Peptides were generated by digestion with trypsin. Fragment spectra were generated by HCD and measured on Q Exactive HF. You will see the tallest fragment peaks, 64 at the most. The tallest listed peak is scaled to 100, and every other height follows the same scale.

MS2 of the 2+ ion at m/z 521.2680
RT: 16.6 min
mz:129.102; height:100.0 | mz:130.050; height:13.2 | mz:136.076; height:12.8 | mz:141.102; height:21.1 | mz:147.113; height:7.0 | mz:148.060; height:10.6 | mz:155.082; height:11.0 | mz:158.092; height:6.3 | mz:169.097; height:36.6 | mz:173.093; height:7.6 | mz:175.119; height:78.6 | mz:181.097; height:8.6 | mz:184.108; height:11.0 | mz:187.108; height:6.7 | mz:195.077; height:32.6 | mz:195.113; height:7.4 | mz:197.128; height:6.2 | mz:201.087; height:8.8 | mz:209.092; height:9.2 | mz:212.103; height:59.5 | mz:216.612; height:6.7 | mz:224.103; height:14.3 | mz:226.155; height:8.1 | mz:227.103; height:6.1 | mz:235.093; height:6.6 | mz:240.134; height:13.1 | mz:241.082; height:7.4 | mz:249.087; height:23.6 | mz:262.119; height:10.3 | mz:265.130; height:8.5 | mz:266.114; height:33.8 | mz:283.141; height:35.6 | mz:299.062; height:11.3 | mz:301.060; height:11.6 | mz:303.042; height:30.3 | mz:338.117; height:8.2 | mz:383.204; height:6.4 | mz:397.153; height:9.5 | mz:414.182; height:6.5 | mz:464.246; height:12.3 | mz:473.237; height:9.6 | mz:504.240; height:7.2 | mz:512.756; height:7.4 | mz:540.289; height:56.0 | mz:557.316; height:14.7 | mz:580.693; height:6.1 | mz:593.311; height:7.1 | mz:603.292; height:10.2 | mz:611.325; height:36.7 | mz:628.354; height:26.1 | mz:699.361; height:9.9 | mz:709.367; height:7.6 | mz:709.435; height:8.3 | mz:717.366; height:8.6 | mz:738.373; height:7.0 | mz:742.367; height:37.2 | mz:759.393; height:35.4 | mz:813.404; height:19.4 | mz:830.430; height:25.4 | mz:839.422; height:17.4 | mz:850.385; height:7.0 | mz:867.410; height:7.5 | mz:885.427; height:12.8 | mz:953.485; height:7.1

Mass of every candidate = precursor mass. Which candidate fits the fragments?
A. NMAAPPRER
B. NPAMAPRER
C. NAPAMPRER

The peptide is NPAMAPRER (B). Counting the matched b and y ions gives 5 for A, 11 for B and 7 for C.

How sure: 0.99
Ion assignments: 141.10 int PA-CO, 158.09 y1-NH3, 169.10 int PA, 175.12 y1, 184.11 a2, 195.08 b2-NH3, 212.10 b2, 265.13 b3-H2O, 266.11 b3-NH3, 283.14 b3, 383.20 int PRE, 397.15 b4-NH3, 414.18 b4, 464.25 y8 2+, 512.76 p-NH3 2+, 540.29 y4-NH3, 557.32 y4, 611.33 y5-NH3, 628.35 y5, 738.37 b7, 742.37 y6-NH3, 759.39 y6, 813.40 y7-NH3, 830.43 y7, 839.42 a8, 850.39 b8-NH3, 867.41 b8